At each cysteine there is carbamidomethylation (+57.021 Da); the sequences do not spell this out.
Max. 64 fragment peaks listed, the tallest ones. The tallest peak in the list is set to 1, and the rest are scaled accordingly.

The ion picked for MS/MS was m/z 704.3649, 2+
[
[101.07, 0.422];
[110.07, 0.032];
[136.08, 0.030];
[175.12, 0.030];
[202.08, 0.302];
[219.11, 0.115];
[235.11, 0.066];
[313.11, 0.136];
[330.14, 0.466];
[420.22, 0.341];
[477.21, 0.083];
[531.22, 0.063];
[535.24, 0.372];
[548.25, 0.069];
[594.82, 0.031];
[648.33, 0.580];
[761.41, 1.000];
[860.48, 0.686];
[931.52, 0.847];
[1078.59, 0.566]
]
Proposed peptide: SNQFAVLIDSTGR
Confidence: almost certain
Modifications: none; Chemical formula: C60H98N18O21; Intensity explained: 96%; Protein match: DNA topoisomerase 4 subunit A (parC, Q88DB5); Location: 546-558; Measured neutral mass: 1406.715 Da; Residues the ladder does not order: S1-N2, S10-G12
Fragment annotation:
[
[101.07, 0.422] Q immonium;
[110.07, 0.032] ?;
[136.08, 0.030] ?;
[175.12, 0.030] y1;
[202.08, 0.302] b2;
[219.11, 0.115] ?;
[235.11, 0.066] ?;
[313.11, 0.136] b3-NH3;
[330.14, 0.466] b3;
[420.22, 0.341] y4;
[477.21, 0.083] b4;
[531.22, 0.063] b5-NH3;
[535.24, 0.372] y5;
[548.25, 0.069] b5;
[594.82, 0.031] y11-H2O++;
[648.33, 0.580] y6;
[761.41, 1.000] y7;
[860.48, 0.686] y8;
[931.52, 0.847] y9;
[1078.59, 0.566] y10
]

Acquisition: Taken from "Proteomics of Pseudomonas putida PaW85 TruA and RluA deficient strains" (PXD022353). Taxon: Pseudomonas putida KT2440. The sample: strain: PaW85 (KT2440 isogenic); material: whole cells; genotype: truA deletion; medium: M9 glucose + casamino acids; time: mid-log phase. Enzymatic digestion was performed using trypsin. Note that the instrument was LTQ Orbitrap XL.